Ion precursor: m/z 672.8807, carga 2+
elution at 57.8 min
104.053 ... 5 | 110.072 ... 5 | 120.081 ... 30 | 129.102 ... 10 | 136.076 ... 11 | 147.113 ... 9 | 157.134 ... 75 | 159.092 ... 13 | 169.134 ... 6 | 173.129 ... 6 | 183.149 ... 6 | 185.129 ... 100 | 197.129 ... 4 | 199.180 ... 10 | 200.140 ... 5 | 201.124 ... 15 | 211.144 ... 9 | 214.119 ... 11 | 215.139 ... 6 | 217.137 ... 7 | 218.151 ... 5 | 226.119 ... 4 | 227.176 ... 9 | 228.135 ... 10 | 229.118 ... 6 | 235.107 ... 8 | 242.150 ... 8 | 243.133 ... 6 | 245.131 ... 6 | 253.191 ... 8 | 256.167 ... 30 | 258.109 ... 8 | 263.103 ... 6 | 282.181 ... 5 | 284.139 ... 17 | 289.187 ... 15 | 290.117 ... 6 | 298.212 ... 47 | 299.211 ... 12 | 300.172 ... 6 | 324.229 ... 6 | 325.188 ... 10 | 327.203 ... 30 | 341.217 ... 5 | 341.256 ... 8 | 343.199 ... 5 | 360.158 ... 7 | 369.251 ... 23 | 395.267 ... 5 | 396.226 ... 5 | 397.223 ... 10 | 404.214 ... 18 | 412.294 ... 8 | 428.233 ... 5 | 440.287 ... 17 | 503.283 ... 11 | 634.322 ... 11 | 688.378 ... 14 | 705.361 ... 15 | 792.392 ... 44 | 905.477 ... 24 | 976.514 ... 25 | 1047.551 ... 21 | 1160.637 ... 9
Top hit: AILAAISAMVDAAK
Confidence in the match: almost certain
Modified residues: none
Calculated mass: 1343.7483 Da
Mass error: -1.1 ppm
Explained intensity: 65%
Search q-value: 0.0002
Source protein: Elongation factor 3A (YEF3, P16521)
Protein positions: 148-161
Organism: Saccharomyces cerevisiae
Measured neutral mass: 1343.747 Da
Cleavage: one end was not made by the enzyme
Fragment matches:
ion	m/z
immonium M	104.053
y1-H2O	129.102
y1	147.113
a2	157.134
b2	185.129
int IL-CO	199.180
y2-H2O	200.140
y2-NH3	201.124
y2	218.151
int IL	227.176
int LAA	256.167
int DAA	258.109
y3	289.187
int SAM	290.117
b3	298.212
a4	341.256
int AAIS	343.199
b4	369.251
y4	404.214
a5	412.294
b5	440.287
y5	503.283
y6	634.322
y7	705.361
y8	792.392
y9	905.477
y10	976.514
y11	1047.551
y12	1160.637

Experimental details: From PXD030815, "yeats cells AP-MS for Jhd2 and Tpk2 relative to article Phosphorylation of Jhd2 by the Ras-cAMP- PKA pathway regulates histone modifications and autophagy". Species: Saccharomyces cerevisiae. The study asks how glucose availability, via the Ras-cAMP-PKA pathway, regulates histone H3K4 trimethylation through phosphorylation of the demethylase Jhd2 by the PKA subunit Tpk2. Affinity purification-mass spectrometry of tagged Jhd2 and Tpk2 from yeast was used to find interacting proteins and to map Jhd2 phosphorylation sites (S321, S340). The sample: material: affinity-purified protein complexes from cell lysate; medium: YPD rich medium; time: grown to OD600 1.0; extract: anti-FLAG or IgG bead affinity purification, on-bead trypsin digest. Proteolysis was carried out with trypsin. Mass spectrometer: Q Exactive HF. Fragmentation method: HCD.